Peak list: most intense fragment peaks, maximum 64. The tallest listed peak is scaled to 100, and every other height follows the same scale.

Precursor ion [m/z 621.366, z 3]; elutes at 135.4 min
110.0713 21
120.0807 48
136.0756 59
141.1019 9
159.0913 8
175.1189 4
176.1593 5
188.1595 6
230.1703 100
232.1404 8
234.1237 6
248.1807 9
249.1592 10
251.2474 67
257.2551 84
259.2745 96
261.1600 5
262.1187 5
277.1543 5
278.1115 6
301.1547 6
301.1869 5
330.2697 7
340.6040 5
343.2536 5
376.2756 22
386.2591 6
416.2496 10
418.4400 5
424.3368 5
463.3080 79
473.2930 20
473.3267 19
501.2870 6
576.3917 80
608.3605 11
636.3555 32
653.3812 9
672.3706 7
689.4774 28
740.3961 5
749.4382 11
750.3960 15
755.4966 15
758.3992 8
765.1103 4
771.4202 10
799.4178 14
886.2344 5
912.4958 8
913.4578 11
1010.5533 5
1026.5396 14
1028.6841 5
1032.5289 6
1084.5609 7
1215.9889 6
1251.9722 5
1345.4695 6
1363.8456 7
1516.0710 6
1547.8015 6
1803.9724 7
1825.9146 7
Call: IYDK(+229.16)YNFLISK(+229.16) 0.99
Matched intensity: 47% | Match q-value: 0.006 | Organism: Mytilus galloprovincialis | Residues the ladder does not order: I1-Y2, D3-K4
Ion assignments:
376.2756: y1
463.3080: y2
576.3917: y3
689.4774: y4
277.1543: b2
749.4382: b4
912.4958: b5
1026.5396: b6
249.1592: a2
636.3555: int YDK(+229.16)
750.3960: int DK(+229.16)YN
799.4178: int YDK(+229.16)Y
120.0807: immonium F
136.0756: immonium Y
230.1703: intact tag

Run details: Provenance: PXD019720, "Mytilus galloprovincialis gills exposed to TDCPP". Organism of origin: Mytilus galloprovincialis. Sample conditions: run type: fraction series; material: gills; mixed conditions: control, solvent control (acetone) and TDCPP 10 µg/L at 7 and 28 days; extract: high pH reversed-phase peptide fraction; fraction: fraction 7. Proteolysis: trypsin. Acquisition was done on LTQ Orbitrap Elite.